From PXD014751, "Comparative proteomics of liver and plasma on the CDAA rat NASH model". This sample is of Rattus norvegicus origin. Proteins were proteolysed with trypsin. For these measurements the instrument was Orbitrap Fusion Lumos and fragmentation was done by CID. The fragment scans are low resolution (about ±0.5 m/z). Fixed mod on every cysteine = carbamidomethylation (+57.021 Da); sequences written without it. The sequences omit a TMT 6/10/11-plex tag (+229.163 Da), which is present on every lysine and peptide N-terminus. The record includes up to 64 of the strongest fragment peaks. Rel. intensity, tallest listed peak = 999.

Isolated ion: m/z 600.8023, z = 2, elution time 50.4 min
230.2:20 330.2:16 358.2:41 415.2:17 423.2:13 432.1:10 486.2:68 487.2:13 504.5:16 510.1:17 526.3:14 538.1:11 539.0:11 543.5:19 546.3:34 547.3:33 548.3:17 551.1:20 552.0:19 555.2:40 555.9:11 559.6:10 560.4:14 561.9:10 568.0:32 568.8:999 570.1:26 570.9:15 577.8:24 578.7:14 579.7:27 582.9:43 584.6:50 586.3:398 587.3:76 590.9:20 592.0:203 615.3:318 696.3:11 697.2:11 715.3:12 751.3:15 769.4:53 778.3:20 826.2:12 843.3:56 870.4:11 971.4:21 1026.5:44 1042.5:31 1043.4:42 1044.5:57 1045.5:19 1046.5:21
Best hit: QQEPGPCR 0.99
Mods: only the fixed ones; Elemental formula: C46[13C]4H82N15[15N]O16S; Calculated monoisotopic mass: 1199.5920 Da; Precursor mass error: -1.6 ppm; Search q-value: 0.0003
Peaks accounted for:
230.2 20 unknown
330.2 16 unknown
358.2 41 b1
415.2 17 unknown
423.2 13 unknown
432.1 10 unknown
486.2 68 b2
487.2 13 b2 iso1
504.5 16 unknown
510.1 17 unknown
526.3 14 unknown
538.1 11 unknown
539.0 11 unknown
543.5 19 unknown
546.3 34 unknown
547.3 33 unknown
548.3 17 unknown
551.1 20 unknown
552.0 19 unknown
555.2 40 unknown
555.9 11 unknown
559.6 10 unknown
560.4 14 unknown
561.9 10 unknown
568.0 32 unknown
568.8 999 unknown
570.1 26 unknown
570.9 15 unknown
577.8 24 unknown
578.7 14 unknown
579.7 27 unknown
582.9 43 unknown
584.6 50 unknown
586.3 398 y5
587.3 76 unknown
590.9 20 unknown
592.0 203 p-H2O++
615.3 318 b3
696.3 11 unknown
697.2 11 unknown
715.3 12 unknown
751.3 15 unknown
769.4 53 b5
778.3 20 unknown
826.2 12 unknown
843.3 56 y7
870.4 11 unknown
971.4 21 unknown
1026.5 44 b7
1042.5 31 unknown
1043.4 42 unknown
1044.5 57 unknown
1045.5 19 unknown
1046.5 21 unknown